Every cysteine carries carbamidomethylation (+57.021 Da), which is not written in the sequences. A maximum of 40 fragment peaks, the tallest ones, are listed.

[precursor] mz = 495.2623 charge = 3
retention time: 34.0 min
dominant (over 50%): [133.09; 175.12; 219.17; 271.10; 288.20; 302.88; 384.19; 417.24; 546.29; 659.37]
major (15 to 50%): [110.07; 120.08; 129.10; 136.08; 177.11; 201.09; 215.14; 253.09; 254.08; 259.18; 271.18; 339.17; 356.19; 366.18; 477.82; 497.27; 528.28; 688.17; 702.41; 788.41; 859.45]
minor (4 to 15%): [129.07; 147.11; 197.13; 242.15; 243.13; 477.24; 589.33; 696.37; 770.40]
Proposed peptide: [Acetyl]-NNLLQAELEELR
Reliability: fairly confident, 85%
Modified residues: acetylation on the N-terminus
Elemental formula: C63H106N18O23
Calculated monoisotopic mass: 1482.7678 Da
Precursor mass error: -1.9 ppm
Matched intensity: 67%
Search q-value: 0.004
Observed mass: 1482.765 Da
What each peak is: y1 175.12 | y2 288.20 | y3 417.24 | y4 546.29 | y5 659.37 | y6 788.41 | y7 859.45 | b2 271.10 | b3 384.19 | b4 497.27 | b6 696.37 | y2-NH3 271.18 | y4-H2O 528.28 | y6-H2O 770.40 | b2-H2O 253.09 | b2-NH3 254.08 | b3-H2O 366.18 | a1 129.07 | a3 356.19 | internal-AE 201.09 | internal-EL-CO 215.14 | internal-LQ 242.15 | internal-EL 243.13

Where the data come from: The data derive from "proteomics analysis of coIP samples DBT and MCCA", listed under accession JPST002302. Source species: Mus musculus. The sample: genotype: wild type; treatment: anti-MCCA antibody pull-down. Digestion was done with trypsin. Recorded with HCD fragmentation (instrument: Q Exactive).